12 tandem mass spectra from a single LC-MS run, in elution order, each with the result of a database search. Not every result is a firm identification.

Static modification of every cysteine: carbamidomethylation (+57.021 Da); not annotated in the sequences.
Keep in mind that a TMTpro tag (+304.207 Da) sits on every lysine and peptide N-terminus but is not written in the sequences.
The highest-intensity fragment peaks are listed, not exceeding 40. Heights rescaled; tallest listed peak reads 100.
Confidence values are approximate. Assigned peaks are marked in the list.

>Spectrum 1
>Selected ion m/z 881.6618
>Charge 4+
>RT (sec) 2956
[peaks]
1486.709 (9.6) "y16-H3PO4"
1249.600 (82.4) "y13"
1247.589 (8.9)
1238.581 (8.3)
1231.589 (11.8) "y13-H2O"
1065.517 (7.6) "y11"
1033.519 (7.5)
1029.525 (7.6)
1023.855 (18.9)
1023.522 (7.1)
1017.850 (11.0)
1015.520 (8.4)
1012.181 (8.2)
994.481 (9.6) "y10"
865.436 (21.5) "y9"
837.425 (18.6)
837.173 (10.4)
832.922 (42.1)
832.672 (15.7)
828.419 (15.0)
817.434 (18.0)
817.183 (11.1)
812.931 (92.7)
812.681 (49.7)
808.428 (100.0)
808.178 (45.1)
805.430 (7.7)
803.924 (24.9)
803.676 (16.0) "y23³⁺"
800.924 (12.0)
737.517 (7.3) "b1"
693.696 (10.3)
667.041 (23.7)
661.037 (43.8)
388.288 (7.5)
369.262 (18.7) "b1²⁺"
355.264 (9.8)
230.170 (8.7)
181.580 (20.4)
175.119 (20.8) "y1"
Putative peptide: KPS(ph)GGSS(ph)RGNSRPGT(ph)PSAEGGSTSSTLR (0.30) or KPS(ph)GGS(ph)SRGNSRPGT(ph)PSAEGGSTSSTLR (0.30) or KPSGGS(ph)S(ph)RGNSRPGT(ph)PSAEGGSTSSTLR (0.15)
The site of the modification is ambiguous.

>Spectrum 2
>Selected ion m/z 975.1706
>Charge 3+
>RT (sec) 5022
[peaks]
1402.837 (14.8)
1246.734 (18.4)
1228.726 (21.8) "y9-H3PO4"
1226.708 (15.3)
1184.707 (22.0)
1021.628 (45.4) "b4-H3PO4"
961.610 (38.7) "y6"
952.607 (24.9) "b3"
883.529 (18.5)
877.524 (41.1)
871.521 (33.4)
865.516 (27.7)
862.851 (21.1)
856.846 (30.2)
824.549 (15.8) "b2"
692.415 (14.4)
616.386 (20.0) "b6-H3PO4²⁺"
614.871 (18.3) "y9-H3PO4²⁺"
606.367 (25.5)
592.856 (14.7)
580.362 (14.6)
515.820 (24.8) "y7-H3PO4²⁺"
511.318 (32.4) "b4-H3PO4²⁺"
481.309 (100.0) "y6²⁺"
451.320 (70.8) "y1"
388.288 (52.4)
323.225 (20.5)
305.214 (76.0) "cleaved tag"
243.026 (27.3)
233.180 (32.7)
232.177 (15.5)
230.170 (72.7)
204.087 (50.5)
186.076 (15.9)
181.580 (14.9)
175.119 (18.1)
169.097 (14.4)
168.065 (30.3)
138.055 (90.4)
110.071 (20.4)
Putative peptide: SKQS(ph)PIST(ph)PTS(ph)PGSLRK (0.65) or SKQS(ph)PIS(ph)TPTS(ph)PGSLRK (0.15)
The site of the modification is ambiguous.

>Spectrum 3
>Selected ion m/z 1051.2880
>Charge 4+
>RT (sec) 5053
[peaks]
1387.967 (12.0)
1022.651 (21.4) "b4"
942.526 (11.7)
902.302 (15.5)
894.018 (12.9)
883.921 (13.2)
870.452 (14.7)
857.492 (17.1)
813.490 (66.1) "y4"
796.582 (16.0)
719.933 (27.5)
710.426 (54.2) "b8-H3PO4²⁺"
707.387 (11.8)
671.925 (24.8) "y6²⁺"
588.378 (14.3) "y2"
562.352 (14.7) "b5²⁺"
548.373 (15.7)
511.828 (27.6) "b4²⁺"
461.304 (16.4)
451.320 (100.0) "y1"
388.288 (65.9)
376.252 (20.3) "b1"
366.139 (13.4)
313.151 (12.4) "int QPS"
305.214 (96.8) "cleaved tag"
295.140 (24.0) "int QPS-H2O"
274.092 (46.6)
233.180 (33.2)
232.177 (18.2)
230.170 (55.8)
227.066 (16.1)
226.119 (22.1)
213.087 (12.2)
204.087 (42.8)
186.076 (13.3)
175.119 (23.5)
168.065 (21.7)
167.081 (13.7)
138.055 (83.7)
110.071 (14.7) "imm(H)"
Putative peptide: AVKDTLS(ph)NPQS(ph)PQPSPYNS(ph)PKPQHK (0.25) or AVKDTLS(ph)NPQSPQPS(ph)PYNS(ph)PKPQHK (0.20) or AVKDTLS(ph)NPQS(ph)PQPS(ph)PYNSPKPQHK (0.15) or AVKDTLSNPQS(ph)PQPS(ph)PYNS(ph)PKPQHK (0.05)
The site of the modification is ambiguous.

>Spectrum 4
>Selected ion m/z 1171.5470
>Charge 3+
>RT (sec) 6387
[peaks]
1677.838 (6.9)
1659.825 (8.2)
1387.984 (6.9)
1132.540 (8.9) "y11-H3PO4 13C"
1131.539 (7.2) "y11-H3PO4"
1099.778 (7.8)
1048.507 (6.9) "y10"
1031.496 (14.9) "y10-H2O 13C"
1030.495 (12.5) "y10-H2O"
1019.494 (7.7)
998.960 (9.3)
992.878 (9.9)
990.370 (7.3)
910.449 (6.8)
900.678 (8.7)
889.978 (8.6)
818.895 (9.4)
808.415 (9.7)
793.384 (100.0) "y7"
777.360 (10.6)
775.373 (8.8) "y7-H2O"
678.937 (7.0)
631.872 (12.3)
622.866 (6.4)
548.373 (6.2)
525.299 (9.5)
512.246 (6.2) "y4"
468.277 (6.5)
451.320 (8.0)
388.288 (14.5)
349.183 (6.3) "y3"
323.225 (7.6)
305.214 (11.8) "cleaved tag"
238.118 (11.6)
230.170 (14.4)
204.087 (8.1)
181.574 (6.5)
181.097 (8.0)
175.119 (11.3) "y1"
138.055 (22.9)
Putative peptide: AGKS(ph)GTSTPTTPGS(ph)TAIT(ph)PGTPPSYSSR (0.20) or AGKS(ph)GTSTPTTPGST(ph)AIT(ph)PGTPPSYSSR (0.15) or AGKS(ph)GTSTPTTPGS(ph)TAITPGT(ph)PPSYSSR (0.10) or AGKS(ph)GTSTPTTPGST(ph)AITPGT(ph)PPSYSSR (0.10)
The site of the modification is ambiguous.

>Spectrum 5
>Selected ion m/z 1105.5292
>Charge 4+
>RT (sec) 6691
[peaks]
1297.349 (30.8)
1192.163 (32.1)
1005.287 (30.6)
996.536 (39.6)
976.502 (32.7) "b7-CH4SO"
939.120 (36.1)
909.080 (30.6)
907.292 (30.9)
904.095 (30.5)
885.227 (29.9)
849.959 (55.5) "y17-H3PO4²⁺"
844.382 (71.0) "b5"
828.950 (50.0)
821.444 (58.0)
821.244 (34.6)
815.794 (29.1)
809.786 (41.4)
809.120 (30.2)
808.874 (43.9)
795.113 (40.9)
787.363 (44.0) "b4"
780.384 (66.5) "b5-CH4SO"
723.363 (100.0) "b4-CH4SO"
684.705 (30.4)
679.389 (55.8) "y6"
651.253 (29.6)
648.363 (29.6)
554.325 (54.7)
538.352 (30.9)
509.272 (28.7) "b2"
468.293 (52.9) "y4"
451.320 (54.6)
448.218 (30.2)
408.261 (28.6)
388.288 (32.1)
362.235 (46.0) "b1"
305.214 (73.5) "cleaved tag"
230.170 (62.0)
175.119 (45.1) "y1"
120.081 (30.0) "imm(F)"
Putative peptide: GM(ox)YDGPVFDLTTT(ph)PKGGT(ph)PAGSARGS(ph)PTRPNPPVR (0.15) or GM(ox)YDGPVFDLTTT(ph)PKGGT(ph)PAGS(ph)ARGSPTRPNPPVR (0.05) or GM(ox)YDGPVFDLTTT(ph)PKGGT(ph)PAGSARGSPT(ph)RPNPPVR (0.05)
The site of the modification is ambiguous.

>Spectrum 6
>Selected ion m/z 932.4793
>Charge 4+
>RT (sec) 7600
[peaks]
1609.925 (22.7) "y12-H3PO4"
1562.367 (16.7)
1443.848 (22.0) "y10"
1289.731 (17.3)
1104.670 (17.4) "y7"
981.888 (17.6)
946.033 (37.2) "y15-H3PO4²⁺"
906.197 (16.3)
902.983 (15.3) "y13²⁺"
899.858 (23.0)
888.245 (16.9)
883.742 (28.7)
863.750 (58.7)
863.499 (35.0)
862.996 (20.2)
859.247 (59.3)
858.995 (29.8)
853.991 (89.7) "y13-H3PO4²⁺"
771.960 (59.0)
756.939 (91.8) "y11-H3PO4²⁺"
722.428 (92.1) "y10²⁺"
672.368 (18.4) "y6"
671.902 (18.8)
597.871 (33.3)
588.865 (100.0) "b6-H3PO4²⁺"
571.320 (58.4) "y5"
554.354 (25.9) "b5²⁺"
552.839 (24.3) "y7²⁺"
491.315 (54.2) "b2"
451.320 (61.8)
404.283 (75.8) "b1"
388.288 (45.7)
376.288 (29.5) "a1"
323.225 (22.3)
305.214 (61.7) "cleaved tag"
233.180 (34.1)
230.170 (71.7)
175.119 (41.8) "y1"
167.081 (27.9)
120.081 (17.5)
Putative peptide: VSPSKS(ph)PSLS(ph)PSPPS(ph)PLEKTPLGER (0.65) or VSPSKSPS(ph)LS(ph)PSPPS(ph)PLEKTPLGER (0.10) or VSPSKS(ph)PS(ph)LSPSPPS(ph)PLEKTPLGER (0.10) or VSPSKS(ph)PSLSPS(ph)PPS(ph)PLEKTPLGER (0.05)
The site of the modification is ambiguous.
Organism: Homo sapiens

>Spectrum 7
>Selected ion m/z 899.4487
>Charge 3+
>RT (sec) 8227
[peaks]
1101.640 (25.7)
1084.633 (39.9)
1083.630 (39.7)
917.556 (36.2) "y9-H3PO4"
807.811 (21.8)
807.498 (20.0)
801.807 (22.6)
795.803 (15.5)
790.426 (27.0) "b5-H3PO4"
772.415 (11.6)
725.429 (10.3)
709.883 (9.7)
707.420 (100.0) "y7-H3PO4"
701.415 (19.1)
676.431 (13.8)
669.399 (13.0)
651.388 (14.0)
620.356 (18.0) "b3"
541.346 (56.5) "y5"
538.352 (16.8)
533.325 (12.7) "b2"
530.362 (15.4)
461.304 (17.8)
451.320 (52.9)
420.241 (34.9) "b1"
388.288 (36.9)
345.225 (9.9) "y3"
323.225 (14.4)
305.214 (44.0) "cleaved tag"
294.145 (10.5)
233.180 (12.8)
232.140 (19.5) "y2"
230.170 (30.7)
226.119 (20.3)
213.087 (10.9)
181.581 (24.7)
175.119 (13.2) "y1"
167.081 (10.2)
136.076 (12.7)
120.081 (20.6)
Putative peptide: DLSTS(ph)PKPS(ph)PIPS(ph)PVLGR (0.50) or DLST(ph)S(ph)PKPSPIPS(ph)PVLGR (0.25) or DLST(ph)SPKPS(ph)PIPS(ph)PVLGR (0.20)
The site of the modification is ambiguous.
Organism: Homo sapiens

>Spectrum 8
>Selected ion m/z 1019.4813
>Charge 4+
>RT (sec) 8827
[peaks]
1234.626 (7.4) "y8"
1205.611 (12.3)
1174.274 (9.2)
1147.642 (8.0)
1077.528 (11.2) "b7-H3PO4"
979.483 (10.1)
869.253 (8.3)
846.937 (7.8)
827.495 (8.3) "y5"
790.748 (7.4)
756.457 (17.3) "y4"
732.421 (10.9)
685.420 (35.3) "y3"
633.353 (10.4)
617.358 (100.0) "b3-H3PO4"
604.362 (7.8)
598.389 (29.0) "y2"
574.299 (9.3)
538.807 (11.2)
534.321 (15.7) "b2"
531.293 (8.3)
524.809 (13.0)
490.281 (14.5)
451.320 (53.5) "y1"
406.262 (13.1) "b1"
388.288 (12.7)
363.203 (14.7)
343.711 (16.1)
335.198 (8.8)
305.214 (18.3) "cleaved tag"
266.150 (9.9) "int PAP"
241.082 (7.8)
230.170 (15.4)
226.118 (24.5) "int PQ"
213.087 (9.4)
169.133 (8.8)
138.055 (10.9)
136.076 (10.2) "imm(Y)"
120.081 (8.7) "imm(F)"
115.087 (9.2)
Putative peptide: TQT(ph)PPVS(ph)PAPQPTEERLPSS(ph)PVYEDAASFK (0.55) or TQT(ph)PPVS(ph)PAPQPTEERLPS(ph)SPVYEDAASFK (0.15) or TQT(ph)PPVS(ph)PAPQPT(ph)EERLPSSPVYEDAASFK (0.10)
The site of the modification is ambiguous.

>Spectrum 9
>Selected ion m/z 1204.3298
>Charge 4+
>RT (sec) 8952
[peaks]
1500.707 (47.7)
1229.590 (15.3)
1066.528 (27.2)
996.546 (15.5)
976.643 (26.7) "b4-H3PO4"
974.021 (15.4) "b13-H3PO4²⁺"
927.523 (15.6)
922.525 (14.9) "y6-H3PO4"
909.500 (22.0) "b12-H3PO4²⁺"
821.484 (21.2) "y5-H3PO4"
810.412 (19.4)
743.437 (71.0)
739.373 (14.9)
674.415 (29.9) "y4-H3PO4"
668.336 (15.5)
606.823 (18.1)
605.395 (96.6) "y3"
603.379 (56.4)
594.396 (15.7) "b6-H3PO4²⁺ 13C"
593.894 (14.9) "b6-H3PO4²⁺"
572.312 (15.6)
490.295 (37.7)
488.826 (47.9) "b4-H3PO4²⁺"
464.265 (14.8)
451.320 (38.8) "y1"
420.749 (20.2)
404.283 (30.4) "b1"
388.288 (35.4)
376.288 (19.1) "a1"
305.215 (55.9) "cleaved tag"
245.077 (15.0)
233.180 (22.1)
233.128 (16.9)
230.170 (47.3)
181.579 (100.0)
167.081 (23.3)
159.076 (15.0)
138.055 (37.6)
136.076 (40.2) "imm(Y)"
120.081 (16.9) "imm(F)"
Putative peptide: VKAS(ph)PITNDGEDEFVPS(ph)DGLDKDEYTFS(ph)PGK (0.65) or VKAS(ph)PITNDGEDEFVPSDGLDKDEY(ph)TFS(ph)PGK (0.15)
The site of the modification is ambiguous.
Organism: Homo sapiens

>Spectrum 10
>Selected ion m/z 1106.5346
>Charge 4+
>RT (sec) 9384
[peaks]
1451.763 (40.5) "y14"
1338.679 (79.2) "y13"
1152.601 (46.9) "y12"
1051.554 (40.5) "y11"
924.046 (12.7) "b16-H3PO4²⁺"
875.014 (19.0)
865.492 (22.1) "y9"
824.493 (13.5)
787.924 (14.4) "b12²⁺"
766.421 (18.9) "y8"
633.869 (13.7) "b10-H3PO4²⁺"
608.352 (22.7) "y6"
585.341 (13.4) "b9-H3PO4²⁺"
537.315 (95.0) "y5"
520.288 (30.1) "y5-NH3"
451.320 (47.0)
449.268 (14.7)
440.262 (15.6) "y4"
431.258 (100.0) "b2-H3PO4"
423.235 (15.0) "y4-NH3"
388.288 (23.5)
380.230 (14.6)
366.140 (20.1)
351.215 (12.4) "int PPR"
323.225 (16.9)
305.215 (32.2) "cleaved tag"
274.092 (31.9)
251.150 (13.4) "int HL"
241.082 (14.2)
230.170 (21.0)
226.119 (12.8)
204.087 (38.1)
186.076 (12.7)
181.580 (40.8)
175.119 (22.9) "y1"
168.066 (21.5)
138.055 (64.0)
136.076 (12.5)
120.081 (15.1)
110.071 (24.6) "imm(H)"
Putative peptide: GS(ph)PPRPPPPPPLLGTVSS(ph)PSSS(ph)PTHLWTGEVSAAPPPAR (0.25) or GS(ph)PPRPPPPPPLLGTVSSPSS(ph)S(ph)PTHLWTGEVSAAPPPAR (0.10) or GS(ph)PPRPPPPPPLLGTVSSPS(ph)SS(ph)PTHLWTGEVSAAPPPAR (0.10) or GS(ph)PPRPPPPPPLLGTVSS(ph)PSS(ph)SPTHLWTGEVSAAPPPAR (0.05)
The site of the modification is ambiguous.

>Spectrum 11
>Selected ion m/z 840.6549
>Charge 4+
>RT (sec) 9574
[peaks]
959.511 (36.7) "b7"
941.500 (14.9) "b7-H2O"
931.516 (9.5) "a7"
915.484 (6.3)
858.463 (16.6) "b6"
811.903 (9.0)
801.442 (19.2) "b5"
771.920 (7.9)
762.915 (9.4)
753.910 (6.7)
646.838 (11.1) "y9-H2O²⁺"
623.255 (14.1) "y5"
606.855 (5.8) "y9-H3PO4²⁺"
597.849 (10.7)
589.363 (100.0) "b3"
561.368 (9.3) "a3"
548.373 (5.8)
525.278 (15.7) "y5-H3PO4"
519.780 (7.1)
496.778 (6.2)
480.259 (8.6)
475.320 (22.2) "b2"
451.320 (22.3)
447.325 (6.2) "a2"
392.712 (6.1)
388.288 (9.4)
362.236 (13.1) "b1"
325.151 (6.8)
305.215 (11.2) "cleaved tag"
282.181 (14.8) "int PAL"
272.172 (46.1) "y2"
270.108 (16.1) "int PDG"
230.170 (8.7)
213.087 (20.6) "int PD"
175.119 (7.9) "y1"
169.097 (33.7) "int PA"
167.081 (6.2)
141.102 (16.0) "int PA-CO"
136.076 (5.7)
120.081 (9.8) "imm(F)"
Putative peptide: GLNPDGTPALS(ph)TLGGFS(ph)PASKPSS(ph)PR (0.30) or GLNPDGTPALST(ph)LGGFS(ph)PASKPSS(ph)PR (0.20) or GLNPDGTPALSTLGGFS(ph)PAS(ph)KPSS(ph)PR (0.15)
The site of the modification is ambiguous.

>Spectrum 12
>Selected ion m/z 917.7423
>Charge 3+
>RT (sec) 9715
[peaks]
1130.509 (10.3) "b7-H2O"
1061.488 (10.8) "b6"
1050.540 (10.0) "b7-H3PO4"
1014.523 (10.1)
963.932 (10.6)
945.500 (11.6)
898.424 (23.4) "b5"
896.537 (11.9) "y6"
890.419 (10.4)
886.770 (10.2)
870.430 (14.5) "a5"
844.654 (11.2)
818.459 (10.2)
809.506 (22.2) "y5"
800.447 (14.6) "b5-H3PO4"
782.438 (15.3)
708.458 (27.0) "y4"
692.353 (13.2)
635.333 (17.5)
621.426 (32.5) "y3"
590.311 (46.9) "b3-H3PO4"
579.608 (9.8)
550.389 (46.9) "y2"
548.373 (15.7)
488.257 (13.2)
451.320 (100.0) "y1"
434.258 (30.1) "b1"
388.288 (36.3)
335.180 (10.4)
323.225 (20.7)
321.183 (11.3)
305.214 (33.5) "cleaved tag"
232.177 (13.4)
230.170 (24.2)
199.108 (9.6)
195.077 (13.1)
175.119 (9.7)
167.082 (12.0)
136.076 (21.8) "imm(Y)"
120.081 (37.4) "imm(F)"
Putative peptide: ESS(ph)PLYSPT(ph)FS(ph)DSTSAVK (0.40) or ESS(ph)PLYS(ph)PTFS(ph)DSTSAVK (0.20) or ESS(ph)PLYS(ph)PT(ph)FSDSTSAVK (0.15) or ES(ph)SPLYSPT(ph)FS(ph)DSTSAVK (0.05)
The site of the modification is ambiguous.
Organism: Homo sapiens

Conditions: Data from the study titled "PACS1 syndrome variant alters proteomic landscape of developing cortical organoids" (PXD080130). The sample analysed here came from Homo sapiens. Sample details: material: cortical organoids. Digestion protease: trypsin. The peptide ions were fragmented by HCD; the mass spectrometer was Orbitrap Fusion Lumos.